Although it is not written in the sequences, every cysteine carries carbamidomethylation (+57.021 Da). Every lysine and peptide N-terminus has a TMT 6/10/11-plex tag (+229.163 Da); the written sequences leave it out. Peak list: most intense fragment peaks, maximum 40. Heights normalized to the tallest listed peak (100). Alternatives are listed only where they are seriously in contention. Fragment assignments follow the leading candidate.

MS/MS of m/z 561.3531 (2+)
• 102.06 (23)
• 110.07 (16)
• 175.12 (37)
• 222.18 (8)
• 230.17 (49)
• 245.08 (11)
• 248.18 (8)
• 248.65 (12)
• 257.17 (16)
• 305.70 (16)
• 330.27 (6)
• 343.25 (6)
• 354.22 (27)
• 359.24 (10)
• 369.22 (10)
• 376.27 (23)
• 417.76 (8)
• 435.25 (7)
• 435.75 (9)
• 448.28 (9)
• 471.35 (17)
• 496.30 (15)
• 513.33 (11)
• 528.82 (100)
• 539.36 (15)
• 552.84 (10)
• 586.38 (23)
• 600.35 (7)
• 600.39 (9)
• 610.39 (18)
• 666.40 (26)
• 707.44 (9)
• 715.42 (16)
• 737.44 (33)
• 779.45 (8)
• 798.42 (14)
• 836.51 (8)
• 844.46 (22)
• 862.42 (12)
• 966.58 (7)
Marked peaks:
- 230.17: whole tag
- 175.12: y(1)
- 110.07: H immonium
- 552.84: parent-NH3(2+)
- 600.39: b(4)
- 779.45: y(7)
- 417.76: b(6)(2+)
- 343.25: b(1)
Best hit: ITGVPHLR
Confidence: good, 90%
Modifications: only the fixed ones
Formula: C48[13C]4H89N14[15N]O12
Calculated mass: 1120.6920 Da
Share of listed intensity explained: 21%
Backbone bonds with an ion: 4 of 7
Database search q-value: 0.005
Source protein: 3-phosphoshikimate 1-carboxyvinyltransferase (aroA, A0ABX6NGV2)
Location: 352-359
Species: Oceanidesulfovibrio marinus
Stretches of unproven order: T2-V4, P5-H6

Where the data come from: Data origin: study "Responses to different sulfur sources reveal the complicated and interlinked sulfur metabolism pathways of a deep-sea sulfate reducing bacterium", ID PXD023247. The sample was obtained from Oceanidesulfovibrio marinus. Experimental condition: run type: fraction series; strain: CS1; material: cells. The enzyme used for digestion was trypsin. How were the spectra acquired? On Q Exactive Plus, using HCD.